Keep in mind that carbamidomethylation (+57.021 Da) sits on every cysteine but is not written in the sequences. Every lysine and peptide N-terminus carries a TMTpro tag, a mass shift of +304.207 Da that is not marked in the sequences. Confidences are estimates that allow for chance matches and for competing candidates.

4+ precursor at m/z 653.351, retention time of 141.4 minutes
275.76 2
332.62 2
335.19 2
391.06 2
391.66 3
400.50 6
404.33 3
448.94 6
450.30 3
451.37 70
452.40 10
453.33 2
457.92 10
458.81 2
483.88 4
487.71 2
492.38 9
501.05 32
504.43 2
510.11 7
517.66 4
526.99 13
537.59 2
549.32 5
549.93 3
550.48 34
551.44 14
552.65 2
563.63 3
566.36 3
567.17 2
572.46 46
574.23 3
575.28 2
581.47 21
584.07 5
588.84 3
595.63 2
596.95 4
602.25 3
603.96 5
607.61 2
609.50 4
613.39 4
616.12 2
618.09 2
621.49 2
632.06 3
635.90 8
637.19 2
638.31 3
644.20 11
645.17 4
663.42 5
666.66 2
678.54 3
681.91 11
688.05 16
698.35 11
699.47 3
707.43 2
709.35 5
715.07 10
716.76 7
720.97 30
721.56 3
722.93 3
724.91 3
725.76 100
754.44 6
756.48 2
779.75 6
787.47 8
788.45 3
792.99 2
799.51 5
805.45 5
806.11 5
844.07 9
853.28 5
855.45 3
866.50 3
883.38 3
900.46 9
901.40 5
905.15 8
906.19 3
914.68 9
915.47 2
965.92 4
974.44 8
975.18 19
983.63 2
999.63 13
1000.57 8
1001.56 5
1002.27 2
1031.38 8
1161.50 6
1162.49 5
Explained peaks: 451.37: y1, 550.48: y2, 725.76: y10++, 404.33: b1, 698.35: b3, 799.51: b4, 914.68: b5, 457.92: b5++, 581.47: b7++, 974.44: b14++, 983.63: b6-H2O, 844.07: b12-H2O++, 452.40: y1 13C, 699.47: b3 13C
Peptide call: VFFTDSCPDALFNELVK (confidence 99%)
Mods: only the fixed ones
Elemental formula: C108[13C]14H186N22[15N]4O34S
Explained intensity: 37%
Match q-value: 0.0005
Protein's organism: Mus musculus
Observed mass: 2609.375 Da
Cleavage: one end was not made by the enzyme
Residues the ladder does not order: S6-C7, P8-E14

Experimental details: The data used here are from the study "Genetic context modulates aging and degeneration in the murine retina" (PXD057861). This one is from Mus musculus. Conditions of this sample: material: retina; mixed conditions: nine mouse strains at 4, 12 and 18 months, both sexes, plus pooled carrier channel. The proteins had been digested by trypsin. Peptides were fragmented with CID and the spectra were recorded on Orbitrap Eclipse. MS2 resolution: low (0.5 m/z tolerance).